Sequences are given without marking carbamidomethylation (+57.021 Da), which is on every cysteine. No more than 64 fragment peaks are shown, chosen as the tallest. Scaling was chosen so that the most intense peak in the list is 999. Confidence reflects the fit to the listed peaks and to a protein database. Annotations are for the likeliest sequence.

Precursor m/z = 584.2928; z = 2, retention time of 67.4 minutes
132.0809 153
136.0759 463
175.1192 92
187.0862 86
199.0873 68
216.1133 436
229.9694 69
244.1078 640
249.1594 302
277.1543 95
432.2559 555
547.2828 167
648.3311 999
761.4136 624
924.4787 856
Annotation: y1 +R at 175.1192; y4 +LSG at 432.2559; y5 +D at 547.2828; y6 +T at 648.3311; y7 +L at 761.4136; y8 +Y at 924.4787; b2 +GW at 244.1078; a2 at 216.1133; int(YL-28) at 249.1594; int(YL) at 277.1543; immonium Y at 136.0759
Peptide: GWYLTDLSGR - almost certain
Mods: none
Formula: C53H78N14O16
Error: -0.8 ppm
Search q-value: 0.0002
From protein: Laminin subunit alpha-2 (Lama2, Q60675)
Neutral mass: 1166.571 Da
Residues whose order the peaks leave open: G1-W2, L7-G9

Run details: The sample was sourced from Mus musculus. Experimental condition: material: soleus muscle fiber sarcoplasm, laser-microdissected; extract: tryptic digest. Proteins were digested with trypsin. The instrument in this experiment was Q Exactive.